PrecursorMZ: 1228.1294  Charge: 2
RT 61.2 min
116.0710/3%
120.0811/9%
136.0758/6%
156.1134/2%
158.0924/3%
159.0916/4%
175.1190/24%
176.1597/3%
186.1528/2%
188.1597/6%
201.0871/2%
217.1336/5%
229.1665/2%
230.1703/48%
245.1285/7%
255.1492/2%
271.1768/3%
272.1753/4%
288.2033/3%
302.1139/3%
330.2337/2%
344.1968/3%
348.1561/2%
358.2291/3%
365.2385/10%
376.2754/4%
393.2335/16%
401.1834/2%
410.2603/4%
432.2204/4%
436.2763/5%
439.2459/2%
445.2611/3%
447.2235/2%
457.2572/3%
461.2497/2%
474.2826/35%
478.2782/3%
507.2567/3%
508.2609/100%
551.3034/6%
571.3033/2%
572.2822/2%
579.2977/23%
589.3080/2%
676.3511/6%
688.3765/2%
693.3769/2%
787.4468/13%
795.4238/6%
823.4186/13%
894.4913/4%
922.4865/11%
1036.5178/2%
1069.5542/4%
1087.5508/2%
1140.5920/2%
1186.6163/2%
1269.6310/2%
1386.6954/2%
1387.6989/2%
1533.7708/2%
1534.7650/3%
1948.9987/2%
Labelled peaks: 175.1190 is y(1) +R; 288.2033 is y(2) +I; 474.2826 is y(3) +W; 589.3080 is y(4) +D; 688.3765 is y(5) +V; 787.4468 is y(6) +V; 1087.5508 is y(9) +NAD; 1186.6163 is y(10) +V; 1386.6954 is y(12) +AE; 1533.7708 is y(13) +F; 393.2335 is b(1) +(tmt)-Y; 508.2609 is b(2) +D; 579.2977 is b(3) +A; 676.3511 is b(4) +P; 823.4186 is b(5) +F; 922.4865 is b(6) +V; 1069.5542 is b(7) +F; 1140.5920 is b(8) +A; 1269.6310 is b(9) +E; 158.0924 is y(1)-17; 271.1768 is y(2)-17; 457.2572 is y(3)-17; 571.3033 is y(4)-18; 572.2822 is y(4)-17; 365.2385 is a(1); 551.3034 is a(3); 795.4238 is a(5); 894.4913 is a(6); 201.0871 is internal AE; 217.1336 is internal PF-28; 245.1285 is internal PF; 302.1139 is internal DW; 344.1968 is internal PFV; 348.1561 is internal FAE; 401.1834 is internal VDW; 447.2235 is internal VFAE; 120.0811 is Imm-F; 136.0758 is Imm-Y; 159.0916 is Imm-W; 230.1703 is tag ion; 1387.6989 is y(12)+i; 1534.7650 is y(13)+i
Best candidate: (tmt)-YDAPFVFAEVNADVVDWIR
Assignment confidence: firm
Competing matches: none
PTMs: a TMT 6/10/11-plex tag on the N-terminus
Molecular formula: C113[13C]4H168N25[15N]O32
Explained intensity: 86%
Cleavages seen: 16 of 18
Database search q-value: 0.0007
Neutral mass: 2454.244 Da
Order not shown by the fragments: N11-D13

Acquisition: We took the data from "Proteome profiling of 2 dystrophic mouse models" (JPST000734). The sample derives from Mus musculus. The sample: strain: C57BL/6 background; material: tibialis anterior muscle; health: mixed: healthy and Duchenne muscular dystrophy models; multiplexed genotypes: wild type, mdx, mdx52 (3 mice each); fraction: IEF fraction 07. The proteins were cleaved with trypsin. Precursors were fragmented using HCD; instrument: Q Exactive.